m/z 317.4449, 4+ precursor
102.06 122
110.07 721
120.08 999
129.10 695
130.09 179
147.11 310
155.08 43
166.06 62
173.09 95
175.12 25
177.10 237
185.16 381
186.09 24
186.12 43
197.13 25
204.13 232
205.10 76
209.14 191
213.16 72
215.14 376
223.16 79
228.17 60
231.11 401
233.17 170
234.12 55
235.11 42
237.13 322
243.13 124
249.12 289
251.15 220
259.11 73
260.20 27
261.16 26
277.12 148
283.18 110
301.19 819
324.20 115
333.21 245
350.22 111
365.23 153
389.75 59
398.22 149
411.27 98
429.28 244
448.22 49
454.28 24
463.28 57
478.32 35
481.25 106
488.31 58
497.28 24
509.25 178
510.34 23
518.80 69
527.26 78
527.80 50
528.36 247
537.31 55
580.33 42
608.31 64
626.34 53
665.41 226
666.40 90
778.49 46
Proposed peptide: VLEFLHVKPGK (0.99)
Elemental formula: C61H99N15O14; Matched intensity: 82%; Stretches of unproven order: V1-L2
Interpreted peaks:
102.06,immonium E
110.07,immonium H
120.08,immonium F
129.10,y1-H2O
130.09,y1-NH3
147.11,y1
155.08,internal-PG
185.16,a2
186.12,y2-H2O
204.13,y2
209.14,internal-HV-CO
213.16,b2
215.14,internal-LE-CO
223.16,internal-LH-CO
228.17,internal-VK
233.17,internal-FL-CO
237.13,internal-HV
243.13,internal-LE
249.12,internal-EF-CO
251.15,internal-LH
259.11,internal-EF-H2O
261.16,internal-FL
277.12,internal-EF
283.18,y3-H2O
301.19,y3
333.21,y6++
350.22,internal-LHV
365.23,internal-HVK
389.75,y7++
398.22,internal-FLH
411.27,y4-H2O
429.28,y4
463.28,y8++
497.28,internal-FLHV
518.80,y9-H2O++
527.26,internal-EFLH
527.80,y9++
528.36,y5
665.41,y6
778.49,y7

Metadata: The analysed material came from Arabidopsis thaliana. Experimental condition: strain: Col-0; material: seedling nuclei; time: 15-day-old seedlings; medium: MS medium with 1% sucrose; extract: nuclear protein extract. Enzyme used for proteolysis: trypsin. Acquired on Q Exactive Plus.